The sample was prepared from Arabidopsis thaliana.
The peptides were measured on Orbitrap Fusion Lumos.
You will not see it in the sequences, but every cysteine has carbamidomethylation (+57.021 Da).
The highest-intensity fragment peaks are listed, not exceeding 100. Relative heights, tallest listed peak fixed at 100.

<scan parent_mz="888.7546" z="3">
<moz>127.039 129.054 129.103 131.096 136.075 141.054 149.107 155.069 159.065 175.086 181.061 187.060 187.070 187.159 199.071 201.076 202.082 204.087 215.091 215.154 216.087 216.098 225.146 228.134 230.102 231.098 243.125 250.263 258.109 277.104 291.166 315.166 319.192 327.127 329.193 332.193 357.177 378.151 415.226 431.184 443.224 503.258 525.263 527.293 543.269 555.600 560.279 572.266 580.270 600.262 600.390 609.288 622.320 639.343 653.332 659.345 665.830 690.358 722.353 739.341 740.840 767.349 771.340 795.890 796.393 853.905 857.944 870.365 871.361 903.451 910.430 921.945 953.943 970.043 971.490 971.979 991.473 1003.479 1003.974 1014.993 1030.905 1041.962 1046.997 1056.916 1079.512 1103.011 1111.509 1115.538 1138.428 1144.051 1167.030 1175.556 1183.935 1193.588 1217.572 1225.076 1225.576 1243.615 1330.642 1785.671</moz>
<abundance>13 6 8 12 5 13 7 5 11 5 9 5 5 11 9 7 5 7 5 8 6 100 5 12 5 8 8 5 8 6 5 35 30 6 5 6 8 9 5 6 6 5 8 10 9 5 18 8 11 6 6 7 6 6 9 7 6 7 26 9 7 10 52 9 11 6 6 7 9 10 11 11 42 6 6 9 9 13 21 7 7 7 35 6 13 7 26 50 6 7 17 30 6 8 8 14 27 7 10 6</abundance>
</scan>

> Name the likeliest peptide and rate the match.
SQVQESVSNDTM[Oxidation]VKPDSSTTPTPGR, 99%

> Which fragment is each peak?
199.071 = b2-NH3 | 202.082 = int SN | 216.098 = b2 | 228.134 = int QV | 258.109 = int QE | 315.166 = b3 | 329.193 = y3 | 357.177 = int VQE | 415.226 = a4 | 443.224 = b4 | 527.293 = y5 | 572.266 = b5 | 622.320 = y12²⁺ | 795.890 = y15²⁺ | 796.393 = y15²⁺ M+1 | 903.451 = y9 | 910.430 = y17²⁺ | 921.945 = y18-CH4SO²⁺ | 953.943 = y18²⁺ | 971.490 = y19-CH4SO²⁺ | 971.979 = y19-CH4SO²⁺ M+1 | 1003.479 = y19²⁺ | 1003.974 = y19²⁺ M+1 | 1014.993 = y20-CH4SO²⁺ | 1046.997 = y20²⁺ | 1079.512 = y21-CH4SO²⁺ | 1103.011 = y21-NH3²⁺ | 1111.509 = y21²⁺ | 1115.538 = y11 | 1167.030 = y22-NH3²⁺ | 1225.076 = y23²⁺ | 1225.576 = y23²⁺ M+1 | 1243.615 = y12

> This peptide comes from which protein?
Phototropin-2 (PHOT2, P93025), residues 284 to 308.

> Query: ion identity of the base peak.
It is b2 at m/z 216.098: the first 2 residues (SQ), charge 1+.